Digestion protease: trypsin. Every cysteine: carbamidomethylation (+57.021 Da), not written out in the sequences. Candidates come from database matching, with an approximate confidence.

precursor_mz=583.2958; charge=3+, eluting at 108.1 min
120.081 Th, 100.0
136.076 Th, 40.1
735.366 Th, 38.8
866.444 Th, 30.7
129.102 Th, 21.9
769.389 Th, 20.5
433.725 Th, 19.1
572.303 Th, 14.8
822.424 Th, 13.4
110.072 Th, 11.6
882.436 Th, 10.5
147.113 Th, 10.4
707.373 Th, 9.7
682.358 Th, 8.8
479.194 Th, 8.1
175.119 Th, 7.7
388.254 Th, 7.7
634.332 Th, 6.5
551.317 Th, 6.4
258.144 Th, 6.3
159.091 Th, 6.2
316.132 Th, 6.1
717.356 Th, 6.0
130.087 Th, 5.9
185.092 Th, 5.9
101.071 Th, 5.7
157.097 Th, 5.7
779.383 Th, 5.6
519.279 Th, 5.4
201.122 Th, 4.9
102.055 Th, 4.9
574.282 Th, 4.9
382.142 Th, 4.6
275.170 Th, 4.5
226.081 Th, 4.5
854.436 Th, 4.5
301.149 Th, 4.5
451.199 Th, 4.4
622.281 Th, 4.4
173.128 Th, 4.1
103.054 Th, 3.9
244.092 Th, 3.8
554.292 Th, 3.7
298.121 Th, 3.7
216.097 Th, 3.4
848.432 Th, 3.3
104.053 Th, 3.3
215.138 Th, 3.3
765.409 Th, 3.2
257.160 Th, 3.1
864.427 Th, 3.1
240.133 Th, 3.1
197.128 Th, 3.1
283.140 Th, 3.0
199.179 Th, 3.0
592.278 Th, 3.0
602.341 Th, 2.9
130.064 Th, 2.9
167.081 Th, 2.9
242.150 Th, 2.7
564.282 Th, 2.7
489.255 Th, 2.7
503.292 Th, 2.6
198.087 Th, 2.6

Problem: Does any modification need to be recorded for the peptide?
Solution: No, none to report.

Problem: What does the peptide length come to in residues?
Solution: Its length is 15 residues.

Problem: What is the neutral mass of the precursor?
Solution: The m/z less the proton mass (1.00728), all multiplied by 3, is 1746.866 Da.

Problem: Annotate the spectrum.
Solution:
Imm-Q	101.071
Imm-M	104.053
Imm-F	120.081
y1-H2O	129.102
y1-NH3	130.087
Imm-Y	136.076
y1	147.113
internal-PS-CO	157.097
internal-PS-H2O	167.081
internal-PS	185.092
internal-IT-H2O	197.128
internal-IT	215.138
internal-LQ	242.150
y2-H2O	257.160
b5^2	258.144
y2	275.170
b3-H2O	283.140
internal-PSM-H2O	298.121
b3	301.149
internal-PSM	316.132
internal-SMY	382.142
y3	388.254
y7^2	433.725
internal-PSMY	479.194
y4	551.317
b6-H2O	554.292
b6	572.303
internal-PSMYL	592.278
y5	682.358
a7	707.373
b7-H2O	717.356
b7	735.366
y6	769.389
y7-H2O	848.432
a8	854.436
b8-H2O	864.427
y7	866.444
b8	882.436

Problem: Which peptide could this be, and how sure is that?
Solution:
1. KGDITGYFPSMYLQK - 99%

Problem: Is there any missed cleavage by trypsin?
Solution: 1 missed, following K1.

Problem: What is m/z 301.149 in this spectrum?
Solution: The ion b3 gives the peak at m/z 301.149; it corresponds to the first 3 residues (KGD), charge 1+.

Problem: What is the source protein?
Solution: Neutrophil cytosol factor 1 (Ncf1, Q09014), residues 268 to 282.

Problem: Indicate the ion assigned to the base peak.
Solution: m/z 120.081 is assigned as Imm-F, that is, the immonium ion of phenylalanine.